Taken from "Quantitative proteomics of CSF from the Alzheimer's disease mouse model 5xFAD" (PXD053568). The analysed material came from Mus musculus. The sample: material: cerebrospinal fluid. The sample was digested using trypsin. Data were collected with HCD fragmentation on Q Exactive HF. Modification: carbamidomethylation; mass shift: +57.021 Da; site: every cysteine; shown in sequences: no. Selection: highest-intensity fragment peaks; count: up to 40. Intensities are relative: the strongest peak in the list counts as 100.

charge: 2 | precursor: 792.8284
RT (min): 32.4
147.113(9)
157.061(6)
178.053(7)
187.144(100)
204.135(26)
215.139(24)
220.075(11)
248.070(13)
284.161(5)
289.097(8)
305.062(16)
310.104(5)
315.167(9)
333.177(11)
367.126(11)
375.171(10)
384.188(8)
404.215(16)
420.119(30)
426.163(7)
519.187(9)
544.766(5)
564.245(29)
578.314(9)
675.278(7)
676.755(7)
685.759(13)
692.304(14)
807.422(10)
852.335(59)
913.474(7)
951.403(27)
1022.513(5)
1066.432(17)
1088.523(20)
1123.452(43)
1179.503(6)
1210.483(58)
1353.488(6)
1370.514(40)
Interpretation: TLCSGDVCQCAEGK - 99%
Modified residues: only the fixed ones
Formula: C60H101N19O25S3
Monoisotopic mass: 1583.6378 Da
Precursor error: +2.8 ppm
Intensity explained: 81%
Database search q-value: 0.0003
Observed mass: 1583.642 Da
Termini: one end was not made by the enzyme
Order not fixed by the main ion series: T1-L2
Ions assigned: y1 (147.11), a2 (187.14), y2 (204.14), b2 (215.14), CS-CO internal (220.08), CS internal (248.07), CQ internal (289.10), y3-H2O (315.17), y3 (333.18), b3 (375.17), y4 (404.22), CSGD internal (420.12), y5 (564.25), y6-NH3 (675.28), y12-H2O 2+ (676.76), y12 2+ (685.76), y6 (692.30), y7 (852.34), y8 (951.40), y9 (1066.43), y10 (1123.45), y11 (1210.48), y12-NH3 (1353.49), y12 (1370.51)